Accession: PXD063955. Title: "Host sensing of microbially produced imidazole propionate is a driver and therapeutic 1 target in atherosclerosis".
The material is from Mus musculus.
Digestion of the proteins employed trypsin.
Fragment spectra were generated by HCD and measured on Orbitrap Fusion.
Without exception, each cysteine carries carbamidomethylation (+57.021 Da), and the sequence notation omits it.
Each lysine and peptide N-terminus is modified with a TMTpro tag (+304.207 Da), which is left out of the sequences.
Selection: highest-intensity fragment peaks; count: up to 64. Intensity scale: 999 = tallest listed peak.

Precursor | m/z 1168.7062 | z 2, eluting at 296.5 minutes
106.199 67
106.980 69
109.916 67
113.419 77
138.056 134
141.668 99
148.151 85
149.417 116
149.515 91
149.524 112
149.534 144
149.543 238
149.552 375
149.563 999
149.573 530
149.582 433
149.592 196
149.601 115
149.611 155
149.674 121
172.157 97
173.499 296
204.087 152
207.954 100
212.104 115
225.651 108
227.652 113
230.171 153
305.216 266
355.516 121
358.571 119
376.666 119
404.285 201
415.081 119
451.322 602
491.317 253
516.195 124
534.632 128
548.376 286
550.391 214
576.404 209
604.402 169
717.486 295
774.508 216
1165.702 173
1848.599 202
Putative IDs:
1. VSLLGPVTTPEFQLVK, fairly high
Mods: only the fixed ones | Chemical formula: C97[13C]14H184N20[15N]4O29 | Precursor mass error: -1.4 ppm | Bond coverage: 7 of 15 | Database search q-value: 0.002 | Protein match: Rac GTPase-activating protein 1 (Racgap1, Q9WVM1) | Position in protein: 569-584 | Residues the ladder does not order: P6-L14
Ion assignments:
305.216	whole tag
404.285	b1
451.322	y1
491.317	b2
550.391	y2
576.404	a3
604.402	b3
717.486	b4
774.508	b5